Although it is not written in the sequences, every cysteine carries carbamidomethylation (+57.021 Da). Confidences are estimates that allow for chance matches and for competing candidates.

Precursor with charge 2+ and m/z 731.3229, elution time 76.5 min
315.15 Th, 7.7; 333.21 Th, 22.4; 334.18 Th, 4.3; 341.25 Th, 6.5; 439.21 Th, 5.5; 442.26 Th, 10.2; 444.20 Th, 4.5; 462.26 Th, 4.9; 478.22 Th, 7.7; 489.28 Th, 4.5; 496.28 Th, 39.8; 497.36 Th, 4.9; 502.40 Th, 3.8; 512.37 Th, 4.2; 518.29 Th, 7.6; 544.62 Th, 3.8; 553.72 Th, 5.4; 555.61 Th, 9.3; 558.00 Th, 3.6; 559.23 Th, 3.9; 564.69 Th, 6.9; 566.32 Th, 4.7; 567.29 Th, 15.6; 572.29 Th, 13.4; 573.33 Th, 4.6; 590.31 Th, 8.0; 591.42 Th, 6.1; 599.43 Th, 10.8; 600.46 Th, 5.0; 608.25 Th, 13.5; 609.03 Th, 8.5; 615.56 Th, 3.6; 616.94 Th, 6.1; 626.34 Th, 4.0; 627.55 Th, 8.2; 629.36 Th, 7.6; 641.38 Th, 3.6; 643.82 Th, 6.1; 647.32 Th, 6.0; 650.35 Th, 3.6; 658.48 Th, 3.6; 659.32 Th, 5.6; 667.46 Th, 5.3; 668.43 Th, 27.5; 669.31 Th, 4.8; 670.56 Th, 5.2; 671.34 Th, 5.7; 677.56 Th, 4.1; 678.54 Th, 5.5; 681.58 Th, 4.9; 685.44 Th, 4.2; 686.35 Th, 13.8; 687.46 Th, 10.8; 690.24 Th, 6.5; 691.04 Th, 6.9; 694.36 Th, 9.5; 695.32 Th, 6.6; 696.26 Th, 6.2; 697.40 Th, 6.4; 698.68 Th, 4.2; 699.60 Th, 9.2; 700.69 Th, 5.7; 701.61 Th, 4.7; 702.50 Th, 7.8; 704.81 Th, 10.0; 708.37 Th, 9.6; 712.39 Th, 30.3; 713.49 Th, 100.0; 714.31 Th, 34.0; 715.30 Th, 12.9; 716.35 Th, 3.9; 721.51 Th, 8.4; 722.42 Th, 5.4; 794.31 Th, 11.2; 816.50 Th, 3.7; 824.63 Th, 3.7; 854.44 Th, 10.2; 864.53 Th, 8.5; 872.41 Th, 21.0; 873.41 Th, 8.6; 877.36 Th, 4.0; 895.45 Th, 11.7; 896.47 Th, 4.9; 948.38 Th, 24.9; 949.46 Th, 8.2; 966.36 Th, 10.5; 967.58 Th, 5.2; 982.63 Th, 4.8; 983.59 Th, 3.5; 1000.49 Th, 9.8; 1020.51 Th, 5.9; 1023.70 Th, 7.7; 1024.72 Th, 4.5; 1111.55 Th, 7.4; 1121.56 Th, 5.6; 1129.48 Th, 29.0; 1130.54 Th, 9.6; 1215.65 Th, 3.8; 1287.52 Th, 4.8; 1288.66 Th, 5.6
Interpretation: [Formyl]-FASQQGM[Oxidation]TAYGTR
Chance of being right: 90%
Chemical formula: C61H92N18O22S; Calculated mass: 1460.6354 Da; Cleavages seen: 10 of 12; Species: Homo sapiens; Precursor neutral mass: 1460.631 Da
Fragment ions: 315.15 is y3-H2O; 333.21 is y3; 334.18 is b3; 444.20 is b4-H2O; 462.26 is b4; 478.22 is y4-H2O; 496.28 is y4; 497.36 is y4 M+1; 567.29 is y5; 572.29 is b5-H2O; 590.31 is b5; 599.43 is y11-H2O^2; 608.25 is y11^2; 629.36 is b6-H2O; 647.32 is b6; 650.35 is y6-H2O; 668.43 is y6; 669.31 is y6 M+1; 794.31 is b7; 854.44 is y8-H2O; 872.41 is y8; 873.41 is y8 M+1; 877.36 is b8-H2O; 895.45 is b8; 896.47 is b8 M+1; 948.38 is b9-H2O; 949.46 is b9-H2O M+1; 966.36 is b9; 1000.49 is y9; 1129.48 is b10; 1130.54 is b10 M+1; 1215.65 is y11; 1287.52 is b12

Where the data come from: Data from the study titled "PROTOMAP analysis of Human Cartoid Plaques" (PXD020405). The sample was sourced from Homo sapiens. The sample: material: carotid atherosclerotic plaque tissue; clinical group: carotid atherosclerosis; method: SDS-PAGE in-gel tryptic digest, label-free LC-MS/MS; fraction: gel band 15. The enzyme used for digestion was trypsin. How were the ions fragmented? By CID. Low-resolution MS/MS; allow 0.5 m/z on fragment masses.